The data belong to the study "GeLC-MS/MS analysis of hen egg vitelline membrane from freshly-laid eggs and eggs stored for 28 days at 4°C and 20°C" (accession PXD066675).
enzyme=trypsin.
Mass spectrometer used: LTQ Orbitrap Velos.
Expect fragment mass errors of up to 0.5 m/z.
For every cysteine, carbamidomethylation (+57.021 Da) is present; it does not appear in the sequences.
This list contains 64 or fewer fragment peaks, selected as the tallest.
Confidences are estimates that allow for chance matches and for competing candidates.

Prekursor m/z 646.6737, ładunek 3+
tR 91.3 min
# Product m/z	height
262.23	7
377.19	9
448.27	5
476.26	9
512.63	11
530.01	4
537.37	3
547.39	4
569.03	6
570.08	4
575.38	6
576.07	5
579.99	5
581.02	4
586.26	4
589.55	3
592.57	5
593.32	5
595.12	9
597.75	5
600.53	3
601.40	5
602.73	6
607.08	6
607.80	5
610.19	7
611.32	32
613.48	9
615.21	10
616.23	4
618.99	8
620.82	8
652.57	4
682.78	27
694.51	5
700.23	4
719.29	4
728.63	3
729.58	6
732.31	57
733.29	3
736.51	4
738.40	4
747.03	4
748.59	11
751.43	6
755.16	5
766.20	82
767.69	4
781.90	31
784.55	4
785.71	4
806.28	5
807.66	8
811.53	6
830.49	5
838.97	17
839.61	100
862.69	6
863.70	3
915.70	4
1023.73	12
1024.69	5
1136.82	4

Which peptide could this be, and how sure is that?
TCDVVVKLPDM[Oxidation]ILYQK
Est. probability: 0.99

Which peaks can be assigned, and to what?
262.23 [b2+]; 377.19 [b3+]; 476.26 [b4+]; 512.63 [y8++]; 569.03 [y9++]; 575.38 [b5+]; 613.48 [y15+++]; 682.78 [y11++]; 694.51 [b12++]; 732.31 [y12++]; 781.90 [y13++]; 784.55 [b7-H2O+]; 811.53 [y6+]; 838.97 [y14++]; 915.70 [b8+]; 1023.73 [y8+]; 1024.69 [y8+ M+1]; 1136.82 [y9+]

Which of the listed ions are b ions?
b2, b3, b4, b5, b8 and b12.

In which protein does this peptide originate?
Vitellogenin 2 (VTG2, A0A8V0Z932), residues 1538 to 1553.

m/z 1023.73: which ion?
m/z 1023.73 is assigned as y8+, that is, the last 8 residues (PDMILYQK), charge 1+.